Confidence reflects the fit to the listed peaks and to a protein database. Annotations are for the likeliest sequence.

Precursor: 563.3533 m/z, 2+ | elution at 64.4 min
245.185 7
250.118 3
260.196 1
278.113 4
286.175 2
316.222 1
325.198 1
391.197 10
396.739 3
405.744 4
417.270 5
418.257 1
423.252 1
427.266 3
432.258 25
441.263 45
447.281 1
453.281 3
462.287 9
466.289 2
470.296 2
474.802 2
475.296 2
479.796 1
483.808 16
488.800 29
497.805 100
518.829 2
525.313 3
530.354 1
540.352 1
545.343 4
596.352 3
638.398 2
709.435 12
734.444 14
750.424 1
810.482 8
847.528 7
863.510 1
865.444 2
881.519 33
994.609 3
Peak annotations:
245.19,y2
286.18,int(ALT)
316.22,y3
325.20,b3
396.74,b8-H2O++
405.74,b8++
417.27,y4
432.26,b9-H2O++
441.26,b9++
488.80,b10-H2O++
497.81,b10++
518.83,y10-H2O++
525.31,b5
530.35,y5
596.35,b6
638.40,int(PRTVAL)
709.44,b7
810.48,b8
863.51,b9-H2O
881.52,b9
994.61,b10
Candidate sequences:
1. APRTVALTALL (prob. 99%)
Formula: C51H92N14O14 | Mass error: +0.3 ppm | Explained intensity: 76% | Cleavages seen: 7 of 10 | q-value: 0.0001 | Organism: Homo sapiens | Order taken from the database: A1-R3, T4-V5

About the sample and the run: The sample was taken from Homo sapiens. Note that the peptides were measured with no protease digestion. Dissociation method: CID.